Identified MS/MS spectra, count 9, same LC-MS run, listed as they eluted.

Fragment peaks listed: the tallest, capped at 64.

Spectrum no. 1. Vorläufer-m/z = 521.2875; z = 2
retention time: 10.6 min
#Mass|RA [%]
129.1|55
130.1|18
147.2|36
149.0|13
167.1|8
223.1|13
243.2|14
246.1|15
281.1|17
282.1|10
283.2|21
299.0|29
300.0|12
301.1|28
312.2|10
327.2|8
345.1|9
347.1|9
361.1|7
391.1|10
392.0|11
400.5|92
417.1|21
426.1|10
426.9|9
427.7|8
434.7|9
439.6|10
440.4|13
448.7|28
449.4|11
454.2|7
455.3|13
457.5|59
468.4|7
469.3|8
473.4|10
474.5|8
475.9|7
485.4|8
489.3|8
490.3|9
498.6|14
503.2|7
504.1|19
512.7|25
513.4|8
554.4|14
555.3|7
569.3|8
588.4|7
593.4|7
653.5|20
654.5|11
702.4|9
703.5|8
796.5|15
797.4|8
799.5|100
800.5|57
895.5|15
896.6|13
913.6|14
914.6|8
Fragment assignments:
m/z 147.2: y1+
m/z 246.1: y2+
m/z 473.4: y4+
m/z 588.4: y5+
m/z 702.4: y6+
m/z 799.5: y7+
m/z 400.5: y7++
m/z 913.6: y8+
m/z 457.5: y8++
m/z 129.1: b2+
m/z 243.2: b3+
m/z 454.2: b5+
m/z 569.3: b6+
m/z 796.5: b8+
m/z 895.5: b9+
m/z 327.2: y3-H2O+
m/z 312.2: a4+
m/z 797.4: b8+ 13C
m/z 800.5: y7+ 13C
m/z 914.6: y8+ 13C
Suggested sequence: GANPNDKVVK (0.99)
Theoretical neutral mass: 1040.5615 Da; Error: -1.0 ppm; Residues whose order the peaks leave open: G1-A2, K7-V8

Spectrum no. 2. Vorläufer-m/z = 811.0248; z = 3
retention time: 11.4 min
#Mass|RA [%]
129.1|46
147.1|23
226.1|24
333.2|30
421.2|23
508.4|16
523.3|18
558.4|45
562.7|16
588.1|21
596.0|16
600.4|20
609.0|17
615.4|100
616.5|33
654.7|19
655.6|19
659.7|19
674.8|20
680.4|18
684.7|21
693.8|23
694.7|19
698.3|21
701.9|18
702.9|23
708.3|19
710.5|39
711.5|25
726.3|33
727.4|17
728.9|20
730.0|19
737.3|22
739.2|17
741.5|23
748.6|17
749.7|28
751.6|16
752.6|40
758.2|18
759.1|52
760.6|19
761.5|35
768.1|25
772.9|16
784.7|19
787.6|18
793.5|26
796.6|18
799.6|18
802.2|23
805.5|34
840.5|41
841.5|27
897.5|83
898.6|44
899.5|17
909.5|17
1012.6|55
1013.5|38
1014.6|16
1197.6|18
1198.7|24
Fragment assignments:
m/z 147.1: y1+
m/z 333.2: y3+
m/z 558.4: y5+
m/z 615.4: y6+
m/z 840.5: y8+
m/z 897.5: y9+
m/z 1012.6: y10+
m/z 1197.6: y12+
m/z 710.5: b15++
m/z 768.1: b16++
m/z 796.6: b17++
m/z 759.1: b16-H2O++
m/z 787.6: b17-H2O++
m/z 616.5: y6+ 13C
m/z 841.5: y8+ 13C
m/z 898.6: y9+ 13C
m/z 1013.5: y10+ 13C
Suggested sequence: DGDKGDKGDTGSTGQDGPQGPQGEK (0.90)
Theoretical neutral mass: 2430.0531 Da; Error: -0.2 ppm; Residues whose order the peaks leave open: D1-T13, G14-Q15, P18-Q19, P21-Q22, G23-E24

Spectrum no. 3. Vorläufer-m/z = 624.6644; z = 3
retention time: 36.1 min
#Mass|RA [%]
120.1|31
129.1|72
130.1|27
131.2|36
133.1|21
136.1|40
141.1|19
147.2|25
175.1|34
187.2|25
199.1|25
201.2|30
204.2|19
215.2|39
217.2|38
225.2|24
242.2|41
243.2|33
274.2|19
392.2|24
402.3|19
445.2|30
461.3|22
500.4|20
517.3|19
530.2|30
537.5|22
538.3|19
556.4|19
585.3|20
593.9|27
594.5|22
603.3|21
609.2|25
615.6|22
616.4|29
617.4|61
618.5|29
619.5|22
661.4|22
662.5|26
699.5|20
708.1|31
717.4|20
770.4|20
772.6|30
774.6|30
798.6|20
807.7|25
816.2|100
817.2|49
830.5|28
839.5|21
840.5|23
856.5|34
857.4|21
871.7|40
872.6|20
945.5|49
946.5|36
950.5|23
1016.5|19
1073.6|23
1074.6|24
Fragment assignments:
m/z 175.1: y1+
m/z 274.2: y2+
m/z 402.3: y3+
m/z 530.2: y4+
m/z 617.4: y5+
m/z 830.5: y7+
m/z 945.5: y8+
m/z 1073.6: y9+
m/z 537.5: y9++
m/z 593.9: y10++
m/z 708.1: y12++
m/z 772.6: y13++
m/z 816.2: y14++
m/z 242.2: b2+
m/z 225.2: b2-NH3+
m/z 840.5: b15-H2O++
m/z 618.5: y5+ 13C
m/z 946.5: y8+ 13C
Suggested sequence: LQSELDLKDNVSQQVR (0.99)
Theoretical neutral mass: 1870.9749 Da; Error: -1.9 ppm; Organism: Exaiptasia diaphana; Residues whose order the peaks leave open: L1-Q2, L5-D6, N10-V11

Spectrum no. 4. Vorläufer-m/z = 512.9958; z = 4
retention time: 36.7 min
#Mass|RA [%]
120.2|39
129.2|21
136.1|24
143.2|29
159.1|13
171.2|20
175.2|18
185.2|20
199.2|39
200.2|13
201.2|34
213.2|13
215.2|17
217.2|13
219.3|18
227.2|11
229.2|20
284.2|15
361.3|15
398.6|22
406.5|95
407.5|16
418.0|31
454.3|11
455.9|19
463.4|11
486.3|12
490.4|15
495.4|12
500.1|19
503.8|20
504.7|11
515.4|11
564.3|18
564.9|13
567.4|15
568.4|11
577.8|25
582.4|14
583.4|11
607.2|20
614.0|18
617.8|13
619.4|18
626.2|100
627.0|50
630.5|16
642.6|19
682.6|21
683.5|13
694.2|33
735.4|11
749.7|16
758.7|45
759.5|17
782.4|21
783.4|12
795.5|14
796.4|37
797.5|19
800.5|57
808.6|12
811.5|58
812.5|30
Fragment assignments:
m/z 175.2: y1+
m/z 735.4: y6+
m/z 418.0: y7++
m/z 564.3: y10++
m/z 614.0: y11++
m/z 694.2: y12++
m/z 758.7: y13++
m/z 159.1: b2+
m/z 120.2: Imm-F
Suggested sequence: ASEFVEC[Carbamidomethyl]VVGHVNC[Carbamidomethyl]GTKR (0.99)
Theoretical neutral mass: 2047.9568 Da; Error: -1.3 ppm; Organism: Exaiptasia diaphana; Residues whose order the peaks leave open: A1-S2, E3-V5, V9-H11, N13-K17

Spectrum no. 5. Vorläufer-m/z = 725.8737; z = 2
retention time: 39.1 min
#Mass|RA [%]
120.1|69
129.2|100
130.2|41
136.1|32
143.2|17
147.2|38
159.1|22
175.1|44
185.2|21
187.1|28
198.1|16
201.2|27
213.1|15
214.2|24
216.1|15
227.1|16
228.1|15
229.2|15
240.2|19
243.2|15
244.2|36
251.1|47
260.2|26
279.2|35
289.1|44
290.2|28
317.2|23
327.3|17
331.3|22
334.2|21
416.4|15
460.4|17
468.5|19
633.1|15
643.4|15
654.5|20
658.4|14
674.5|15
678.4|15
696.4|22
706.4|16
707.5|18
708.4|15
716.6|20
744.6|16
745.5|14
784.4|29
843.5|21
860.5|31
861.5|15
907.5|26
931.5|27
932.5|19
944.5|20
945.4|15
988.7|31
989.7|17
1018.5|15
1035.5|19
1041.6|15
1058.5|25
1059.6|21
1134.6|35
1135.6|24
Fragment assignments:
m/z 147.2: y1+
m/z 260.2: y2+
m/z 331.3: y3+
m/z 460.4: y4+
m/z 674.5: y6+
m/z 745.5: y7+
m/z 860.5: y8+
m/z 988.7: y9+
m/z 633.1: y11++
m/z 187.1: b2+
m/z 334.2: b3+
m/z 706.4: b6+
m/z 129.2: y1-H2O+
m/z 243.2: y2-NH3+
m/z 843.5: y8-NH3+
m/z 159.1: a2+
m/z 678.4: a6+
m/z 120.1: Imm-F
m/z 861.5: y8+ 13C
m/z 989.7: y9+ 13C
Suggested sequence: DAFEKDATIEALK (0.99)
Theoretical neutral mass: 1449.7351 Da; Error: -1.6 ppm; Organism: Exaiptasia diaphana; Residues whose order the peaks leave open: D1-A2, T8-I9

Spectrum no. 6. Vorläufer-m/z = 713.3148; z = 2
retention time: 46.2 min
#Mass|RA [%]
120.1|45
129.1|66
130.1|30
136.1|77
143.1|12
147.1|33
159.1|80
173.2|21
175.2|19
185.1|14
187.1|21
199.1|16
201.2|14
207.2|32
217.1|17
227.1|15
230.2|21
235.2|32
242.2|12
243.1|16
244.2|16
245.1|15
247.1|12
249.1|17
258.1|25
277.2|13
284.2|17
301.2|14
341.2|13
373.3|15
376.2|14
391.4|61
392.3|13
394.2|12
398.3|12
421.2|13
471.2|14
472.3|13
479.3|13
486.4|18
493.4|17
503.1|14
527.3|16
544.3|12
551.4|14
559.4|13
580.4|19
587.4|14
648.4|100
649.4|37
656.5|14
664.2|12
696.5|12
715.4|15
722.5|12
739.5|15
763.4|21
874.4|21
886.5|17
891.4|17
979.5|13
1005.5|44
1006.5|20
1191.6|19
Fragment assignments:
m/z 147.1: y1+
m/z 391.4: y3+
m/z 551.4: y4+
m/z 648.4: y5+
m/z 763.4: y6+
m/z 891.4: y7+
m/z 1005.5: y8+
m/z 1191.6: y9+
m/z 235.2: b2+
m/z 421.2: b3+
m/z 129.1: y1-H2O+
m/z 277.2: y2-NH3+
m/z 373.3: y3-H2O+
m/z 874.4: y7-NH3+
m/z 217.1: b2-H2O+
m/z 207.2: a2+
m/z 120.1: Imm-F
m/z 159.1: Imm-W
m/z 392.3: y3+ 13C
m/z 649.4: y5+ 13C
m/z 1006.5: y8+ 13C
Suggested sequence: YAWNQDPC[Carbamidomethyl]PFK (0.99)
Theoretical neutral mass: 1424.6183 Da; Error: -2.3 ppm; Organism: Exaiptasia diaphana; Residues whose order the peaks leave open: Y1-A2, P9-F10

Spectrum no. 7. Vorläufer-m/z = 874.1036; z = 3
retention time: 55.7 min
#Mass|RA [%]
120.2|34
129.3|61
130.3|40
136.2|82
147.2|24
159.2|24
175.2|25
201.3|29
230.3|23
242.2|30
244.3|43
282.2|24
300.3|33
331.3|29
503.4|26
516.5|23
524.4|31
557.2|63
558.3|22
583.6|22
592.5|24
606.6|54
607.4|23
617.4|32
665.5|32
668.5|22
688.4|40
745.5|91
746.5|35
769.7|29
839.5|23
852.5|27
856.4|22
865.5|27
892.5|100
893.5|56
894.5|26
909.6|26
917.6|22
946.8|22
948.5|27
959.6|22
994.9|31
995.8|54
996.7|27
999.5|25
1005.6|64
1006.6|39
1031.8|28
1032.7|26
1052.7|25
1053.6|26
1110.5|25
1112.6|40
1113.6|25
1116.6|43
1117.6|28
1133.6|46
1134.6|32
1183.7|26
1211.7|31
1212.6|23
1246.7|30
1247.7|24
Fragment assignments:
m/z 147.2: y1+
m/z 244.3: y2+
m/z 331.3: y3+
m/z 503.4: y5+
m/z 617.4: y6+
m/z 688.4: y7+
m/z 745.5: y8+
m/z 892.5: y9+
m/z 1005.6: y10+
m/z 1133.6: y11+
m/z 1246.7: y12+
m/z 300.3: b3+
m/z 1112.6: b12+
m/z 557.2: b12++
m/z 1211.7: b13+
m/z 606.6: b13++
m/z 1116.6: y11-NH3+
m/z 282.2: b3-H2O+
m/z 120.2: Imm-F
m/z 136.2: Imm-Y
m/z 746.5: y8+ 13C
m/z 893.5: y9+ 13C
m/z 1006.6: y10+ 13C
m/z 1113.6: b12+ 13C
m/z 1117.6: y11-NH3+ 13C
m/z 1134.6: y11+ 13C
m/z 1212.6: b13+ 13C
m/z 1247.7: y12+ 13C
Suggested sequence: IGEVKGDGANGNVYIQLFGANGDSPK (0.99)
Theoretical neutral mass: 2619.2929 Da; Error: -1.5 ppm; Organism: Exaiptasia diaphana; Residues whose order the peaks leave open: I1-E3, V4-N12, G22-D23

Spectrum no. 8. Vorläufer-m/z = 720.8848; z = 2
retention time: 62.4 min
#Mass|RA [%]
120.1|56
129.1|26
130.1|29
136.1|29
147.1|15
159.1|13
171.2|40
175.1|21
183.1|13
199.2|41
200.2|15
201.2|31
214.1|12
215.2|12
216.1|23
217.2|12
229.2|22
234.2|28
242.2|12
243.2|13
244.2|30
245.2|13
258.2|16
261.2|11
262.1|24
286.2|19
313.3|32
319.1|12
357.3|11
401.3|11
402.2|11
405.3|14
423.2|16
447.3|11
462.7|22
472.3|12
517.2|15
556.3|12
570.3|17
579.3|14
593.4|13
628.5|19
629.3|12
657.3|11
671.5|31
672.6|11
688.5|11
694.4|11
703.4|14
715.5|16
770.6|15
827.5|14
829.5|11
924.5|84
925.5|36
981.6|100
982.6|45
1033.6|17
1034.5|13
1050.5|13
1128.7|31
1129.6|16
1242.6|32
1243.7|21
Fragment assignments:
m/z 175.1: y1+
m/z 423.2: y3+
m/z 570.3: y4+
m/z 827.5: y7+
m/z 924.5: y8+
m/z 981.6: y9+
m/z 1128.7: y10+
m/z 1242.6: y11+
m/z 199.2: b2+
m/z 313.3: b3+
m/z 517.2: b5+
m/z 171.2: a2+
m/z 405.3: y3-H2O+ or y7-H2O++
m/z 671.5: y5+ or b7+
m/z 770.6: y6+ or b8+
m/z 120.1: Imm-F
m/z 925.5: y8+ 13C
m/z 982.6: y9+ 13C
m/z 1129.6: y10+ 13C
m/z 1243.7: y11+ 13C
Suggested sequence: VVNFGPGVTFTFR (0.99)
Theoretical neutral mass: 1439.7561 Da; Error: -0.8 ppm; Organism: Exaiptasia diaphana; Residues whose order the peaks leave open: G7-T9, T11-F12

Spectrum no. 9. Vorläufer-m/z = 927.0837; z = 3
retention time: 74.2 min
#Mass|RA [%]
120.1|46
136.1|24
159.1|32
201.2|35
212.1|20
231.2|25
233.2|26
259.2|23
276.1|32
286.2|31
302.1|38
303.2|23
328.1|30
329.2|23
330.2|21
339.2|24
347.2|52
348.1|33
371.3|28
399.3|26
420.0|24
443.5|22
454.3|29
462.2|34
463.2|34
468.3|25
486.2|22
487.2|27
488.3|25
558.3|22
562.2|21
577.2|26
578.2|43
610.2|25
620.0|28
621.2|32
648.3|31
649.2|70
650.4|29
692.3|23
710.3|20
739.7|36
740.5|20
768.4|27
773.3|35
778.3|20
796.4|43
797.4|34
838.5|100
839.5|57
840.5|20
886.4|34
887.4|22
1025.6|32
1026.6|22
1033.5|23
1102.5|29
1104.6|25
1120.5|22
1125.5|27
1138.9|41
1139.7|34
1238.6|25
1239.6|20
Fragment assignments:
m/z 454.3: y3+
m/z 1125.5: y8+
m/z 1238.6: y9+
m/z 620.0: y9++
m/z 1033.5: y16++
m/z 1138.9: y18++
m/z 259.2: b2+
m/z 276.1: y2-H2O+
m/z 328.1: b3-H2O+
m/z 399.3: b4-H2O+
m/z 231.2: a2+
m/z 486.2: b5-H2O+ or b9++
m/z 120.1: Imm-F
m/z 1239.6: y9+ 13C
Suggested sequence: EESASPLQEELSQLLDC[Carbamidomethyl]C[Carbamidomethyl]HVC[Carbamidomethyl]FK (0.90)
Theoretical neutral mass: 2778.2299 Da; Error: -0.2 ppm; Organism: Exaiptasia diaphana; Residues whose order the peaks leave open: S3-S5, P6-L7, Q8-L14, D16-V20, C21-K23

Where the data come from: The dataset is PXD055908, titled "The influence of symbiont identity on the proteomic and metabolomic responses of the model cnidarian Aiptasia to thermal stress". The sample material stems from Exaiptasia diaphana. Sample details: material: host tissue fraction (symbionts removed). The proteins had been digested by trypsin. Fragmentation by HCD; spectra measured on Orbitrap Fusion Lumos. The fragment scans are low resolution (about ±0.5 m/z).